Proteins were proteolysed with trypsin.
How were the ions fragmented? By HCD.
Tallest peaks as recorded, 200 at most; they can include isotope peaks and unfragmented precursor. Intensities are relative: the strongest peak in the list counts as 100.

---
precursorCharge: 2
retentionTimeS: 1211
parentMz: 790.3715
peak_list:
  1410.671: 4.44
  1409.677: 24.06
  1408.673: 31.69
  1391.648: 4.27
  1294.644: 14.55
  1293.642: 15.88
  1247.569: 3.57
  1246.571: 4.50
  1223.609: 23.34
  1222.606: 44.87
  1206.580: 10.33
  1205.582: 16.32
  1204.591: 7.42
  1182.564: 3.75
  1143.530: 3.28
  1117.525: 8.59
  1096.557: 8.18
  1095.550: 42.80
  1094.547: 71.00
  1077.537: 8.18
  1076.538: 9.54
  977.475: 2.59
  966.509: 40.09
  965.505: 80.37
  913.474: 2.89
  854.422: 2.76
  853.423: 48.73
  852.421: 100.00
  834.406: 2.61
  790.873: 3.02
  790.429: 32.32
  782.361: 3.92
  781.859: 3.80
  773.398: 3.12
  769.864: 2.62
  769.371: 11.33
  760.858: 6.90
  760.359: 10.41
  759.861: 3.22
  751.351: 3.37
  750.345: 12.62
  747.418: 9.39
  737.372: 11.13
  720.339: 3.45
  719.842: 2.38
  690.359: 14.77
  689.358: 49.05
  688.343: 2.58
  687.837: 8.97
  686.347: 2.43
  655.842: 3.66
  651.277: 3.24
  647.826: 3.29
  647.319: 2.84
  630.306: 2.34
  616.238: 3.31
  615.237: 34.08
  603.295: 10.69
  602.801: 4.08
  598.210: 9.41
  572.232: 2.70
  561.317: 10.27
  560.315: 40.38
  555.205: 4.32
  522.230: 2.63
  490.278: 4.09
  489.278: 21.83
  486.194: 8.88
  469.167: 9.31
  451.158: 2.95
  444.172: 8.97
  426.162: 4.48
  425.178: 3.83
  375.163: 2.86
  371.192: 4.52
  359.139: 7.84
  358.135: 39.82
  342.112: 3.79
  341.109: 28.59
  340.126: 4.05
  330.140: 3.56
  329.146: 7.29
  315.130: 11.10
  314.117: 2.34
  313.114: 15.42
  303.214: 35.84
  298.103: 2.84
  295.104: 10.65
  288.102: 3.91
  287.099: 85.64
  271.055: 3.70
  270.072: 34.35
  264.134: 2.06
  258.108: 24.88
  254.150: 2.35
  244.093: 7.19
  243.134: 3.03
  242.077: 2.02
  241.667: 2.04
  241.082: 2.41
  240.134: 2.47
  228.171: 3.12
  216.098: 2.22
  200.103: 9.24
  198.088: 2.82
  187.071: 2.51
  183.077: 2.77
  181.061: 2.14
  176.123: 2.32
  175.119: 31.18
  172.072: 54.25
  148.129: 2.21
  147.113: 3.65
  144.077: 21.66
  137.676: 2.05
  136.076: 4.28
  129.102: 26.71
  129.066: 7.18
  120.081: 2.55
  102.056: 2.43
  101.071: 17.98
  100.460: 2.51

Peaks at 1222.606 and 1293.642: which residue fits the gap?
The residue mass of alanine (A) is 71.037, which matches the gap of 71.036.

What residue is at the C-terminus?
Arginine, i.e. R.

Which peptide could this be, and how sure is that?
(+43.01)-QDAQELYEAGEKR, 85%

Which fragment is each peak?
101.071 -> Q immonium | 102.056 -> E immonium | 129.066 -> internal-AG | 136.076 -> Y immonium | 144.077 -> a1 | 172.072 -> b1 | 175.119 -> y1 | 176.123 -> y1 13C | 187.071 -> internal-DA | 200.103 -> internal-AQ | 243.134 -> internal-EL | 258.108 -> internal-QE | 270.072 -> b2-NH3 | 287.099 -> b2 | 288.102 -> b2 13C | 303.214 -> y2 | 315.130 -> internal-DAQ | 329.146 -> internal-AQE | 330.140 -> a3 | 340.126 -> b3-H2O | 341.109 -> b3-NH3 | 342.112 -> b3-NH3 13C | 358.135 -> b3 | 359.139 -> b3 13C | 371.192 -> internal-QEL | 444.172 -> internal-DAQE | 469.167 -> b4-NH3 | 486.194 -> b4 | 489.278 -> y4 | 490.278 -> y4 13C | 560.315 -> y5 | 561.317 -> y5 13C | 598.210 -> b5-NH3 | 602.801 -> y10-H2O++ | 603.295 -> y10-NH3++ | 615.237 -> b5 | 616.238 -> b5 13C | 647.319 -> y11++ | 647.826 -> y11++ 13C | 689.358 -> y6 | 690.359 -> y6 13C | 781.859 -> parent-NH3++ | 782.361 -> parent-NH3++ 13C | 834.406 -> y7-H2O | 852.421 -> y7 | 853.423 -> y7 13C | 854.422 -> y7 13C2 | 965.505 -> y8 | 966.509 -> y8 13C | 1076.538 -> y9-H2O | 1077.537 -> y9-H2O 13C | 1094.547 -> y9 | 1095.550 -> y9 13C | 1096.557 -> y9 13C2 | 1204.591 -> y10-H2O | 1205.582 -> y10-NH3 | 1206.580 -> y10-NH3 13C | 1222.606 -> y10 | 1223.609 -> y10 13C | 1293.642 -> y11 | 1294.644 -> y11 13C | 1391.648 -> y12-NH3 | 1408.673 -> y12 | 1409.677 -> y12 13C | 1410.671 -> y12 13C2